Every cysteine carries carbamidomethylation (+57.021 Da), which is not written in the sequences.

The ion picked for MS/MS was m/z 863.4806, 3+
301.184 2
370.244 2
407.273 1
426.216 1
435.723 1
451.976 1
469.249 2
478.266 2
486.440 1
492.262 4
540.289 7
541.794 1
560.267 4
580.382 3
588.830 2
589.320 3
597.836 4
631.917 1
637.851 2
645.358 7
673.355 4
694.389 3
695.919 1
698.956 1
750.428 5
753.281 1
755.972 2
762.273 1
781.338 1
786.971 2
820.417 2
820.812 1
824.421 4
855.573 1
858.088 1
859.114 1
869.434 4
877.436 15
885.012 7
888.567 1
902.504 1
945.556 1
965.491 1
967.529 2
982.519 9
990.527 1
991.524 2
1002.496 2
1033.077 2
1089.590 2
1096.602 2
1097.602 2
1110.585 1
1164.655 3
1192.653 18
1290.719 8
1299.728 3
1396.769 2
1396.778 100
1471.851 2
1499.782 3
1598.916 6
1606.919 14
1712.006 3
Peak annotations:
301.184,y3
370.244,b3
426.216,b8-H2O^2+
540.289,b10^2+
560.267,y6
645.358,b12^2+
673.355,y7
750.428,b14^2+
820.417,y8
869.434,b8
877.436,y9
885.012,b17^2+
965.491,b9-NH3
982.519,b9
990.527,y10
1089.590,y11
1164.655,a11
1192.653,b11
1299.728,y13
1396.778,y14
1598.916,b15
1606.919,y16
1712.006,b16
First choice: QKLPSGEEIPLPPIVLGFLGSDPGK [0.99]
Calculated mass: 2587.4261 Da
Intensity explained: 73%
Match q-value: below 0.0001
Observed mass: 2587.420 Da

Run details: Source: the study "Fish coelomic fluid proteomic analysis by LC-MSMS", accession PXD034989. Peptides were generated by digestion with trypsin. Which instrument? timsTOF Pro.